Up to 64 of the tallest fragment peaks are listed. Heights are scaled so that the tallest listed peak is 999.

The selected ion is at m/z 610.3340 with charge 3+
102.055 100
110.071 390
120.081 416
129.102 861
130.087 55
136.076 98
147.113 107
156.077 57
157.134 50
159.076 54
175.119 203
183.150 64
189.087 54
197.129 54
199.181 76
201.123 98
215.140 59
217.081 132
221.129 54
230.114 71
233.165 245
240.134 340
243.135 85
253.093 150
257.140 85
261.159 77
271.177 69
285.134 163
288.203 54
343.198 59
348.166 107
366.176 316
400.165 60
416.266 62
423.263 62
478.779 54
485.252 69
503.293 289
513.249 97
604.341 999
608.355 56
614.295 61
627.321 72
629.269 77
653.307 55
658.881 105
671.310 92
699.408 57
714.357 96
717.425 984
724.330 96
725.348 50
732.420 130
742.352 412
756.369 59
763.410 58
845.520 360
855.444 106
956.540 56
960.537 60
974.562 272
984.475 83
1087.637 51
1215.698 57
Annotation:
| m/z | ion |
|---|---|
| 175.119 | y1 +R |
| 288.203 | y2 +I |
| 416.266 | y3 +Q |
| 503.293 | y4 +S |
| 604.341 | y5 +T |
| 717.425 | y6 +L |
| 845.520 | y7 +K |
| 423.263 | y7++ |
| 974.562 | y8 +E |
| 1087.637 | y9 +I |
| 1215.698 | y11 +GA |
| 608.355 | y11++ |
| 658.881 | y12++ +T |
| 732.420 | y13++ +F |
| 366.176 | b3 +LDH |
| 513.249 | b4 +F |
| 614.295 | b5 +T |
| 671.310 | b6 +G |
| 742.352 | b7 +A |
| 855.444 | b8 +I |
| 984.475 | b9 +E |
| 271.177 | y2-NH3 |
| 699.408 | y6-H2O |
| 956.540 | y8-H2O |
| 478.779 | y8-H2O++ |
| 348.166 | b3-H2O |
| 653.307 | b6-H2O |
| 201.123 | a2 |
| 485.252 | a4 |
| 714.357 | a7 |
| 159.076 | internal TG |
| 189.087 | internal TS |
| 197.129 | internal LT-H2O |
| 215.140 | internal LT |
| 230.114 | internal TGA |
| 243.135 | internal IE |
| 253.093 | internal DH |
| 257.140 | internal HF-CO |
| 285.134 | internal HF |
| 343.198 | internal TGAI |
| 102.055 | imm(E) |
| 110.071 | imm(H) |
| 120.081 | imm(F) |
Candidates:
* LDHFTGAIEKLTSQIR (firm)
Modified residues: none; Precursor mass error: -2.3 ppm; Intensity explained: 72%; Neutral mass: 1827.980 Da

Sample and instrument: The fragments were produced by HCD. The peptides are synthetic standards.